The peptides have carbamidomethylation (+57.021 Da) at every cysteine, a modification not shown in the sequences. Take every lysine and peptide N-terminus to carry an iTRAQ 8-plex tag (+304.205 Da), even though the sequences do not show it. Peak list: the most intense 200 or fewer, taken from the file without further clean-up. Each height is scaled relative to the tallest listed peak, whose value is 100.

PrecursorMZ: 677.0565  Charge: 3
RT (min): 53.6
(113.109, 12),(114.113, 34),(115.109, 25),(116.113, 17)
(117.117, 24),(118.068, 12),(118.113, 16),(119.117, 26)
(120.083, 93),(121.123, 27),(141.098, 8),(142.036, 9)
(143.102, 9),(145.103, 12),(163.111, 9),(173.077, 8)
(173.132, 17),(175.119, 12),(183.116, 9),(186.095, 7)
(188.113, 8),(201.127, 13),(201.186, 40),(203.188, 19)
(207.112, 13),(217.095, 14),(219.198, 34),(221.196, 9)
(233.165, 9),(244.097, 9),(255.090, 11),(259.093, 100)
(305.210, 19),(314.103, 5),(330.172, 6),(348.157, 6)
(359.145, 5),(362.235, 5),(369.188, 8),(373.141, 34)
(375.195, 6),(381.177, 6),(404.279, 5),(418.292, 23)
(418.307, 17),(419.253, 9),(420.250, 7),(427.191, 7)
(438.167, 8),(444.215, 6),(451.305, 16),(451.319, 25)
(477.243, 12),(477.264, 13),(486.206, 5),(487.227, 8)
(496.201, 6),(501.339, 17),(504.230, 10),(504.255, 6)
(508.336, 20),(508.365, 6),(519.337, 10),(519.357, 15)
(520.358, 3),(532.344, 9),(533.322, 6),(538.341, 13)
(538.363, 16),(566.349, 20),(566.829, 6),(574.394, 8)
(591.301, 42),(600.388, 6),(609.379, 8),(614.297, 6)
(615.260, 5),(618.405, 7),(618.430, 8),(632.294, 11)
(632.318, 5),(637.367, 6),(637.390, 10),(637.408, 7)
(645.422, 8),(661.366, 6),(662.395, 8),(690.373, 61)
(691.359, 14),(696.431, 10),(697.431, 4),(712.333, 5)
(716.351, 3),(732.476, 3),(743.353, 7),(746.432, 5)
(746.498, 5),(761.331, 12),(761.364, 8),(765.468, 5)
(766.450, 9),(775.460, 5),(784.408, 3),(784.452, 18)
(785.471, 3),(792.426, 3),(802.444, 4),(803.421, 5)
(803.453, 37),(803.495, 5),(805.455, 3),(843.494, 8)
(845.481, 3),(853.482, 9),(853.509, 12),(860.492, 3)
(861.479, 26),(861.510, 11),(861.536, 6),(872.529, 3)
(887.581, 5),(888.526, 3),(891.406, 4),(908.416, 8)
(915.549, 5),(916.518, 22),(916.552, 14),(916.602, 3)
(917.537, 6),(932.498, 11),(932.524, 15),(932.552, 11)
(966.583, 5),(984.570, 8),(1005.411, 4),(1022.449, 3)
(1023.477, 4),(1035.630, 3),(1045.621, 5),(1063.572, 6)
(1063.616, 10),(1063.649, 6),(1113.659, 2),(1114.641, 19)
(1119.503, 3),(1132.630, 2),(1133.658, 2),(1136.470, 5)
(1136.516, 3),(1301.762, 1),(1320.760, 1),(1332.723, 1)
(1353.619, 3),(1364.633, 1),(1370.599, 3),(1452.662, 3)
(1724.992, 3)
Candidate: ITVQDAISLFEGK (confidence 0.99)
Formula: C78[13C]14H153N21[15N]2O27
Calculated monoisotopic mass: 2028.1717 Da
Precursor error: -11.8 ppm
Cleavages seen: 11 of 12
Measured neutral mass: 2028.148 Da
Order not fixed by the main ion series: Q4-D5
Fragment assignments: reporter ion at 113.109, reporter ion at 114.113, reporter ion at 115.109, reporter ion at 116.113, reporter ion at 117.117, reporter ion at 118.113, reporter ion at 119.117, reporter ion at 121.123, cleaved tag at 305.210, b1+ at 418.292, y1+ at 451.319, b2-H2O+ at 501.339, y2+ at 508.336, b2+ at 519.337, b3+ at 618.405, y3+ at 637.390, y4-H2O+ at 766.450, y4+ at 784.452, b5-H2O+ at 843.494, b5+ at 861.510, b6+ at 932.524, y6+ at 984.570, b7+ at 1045.621, b8-H2O+ at 1114.641, b8+ at 1132.630

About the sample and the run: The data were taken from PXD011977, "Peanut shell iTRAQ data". The sample was sourced from Arachis hypogaea. Sample details: run type: fraction series; material: shell; extract: high-pH reversed-phase peptide fraction; itraq channels: mixed treatment conditions. Digest: trypsin. What were the spectra measured on? TripleTOF 5600.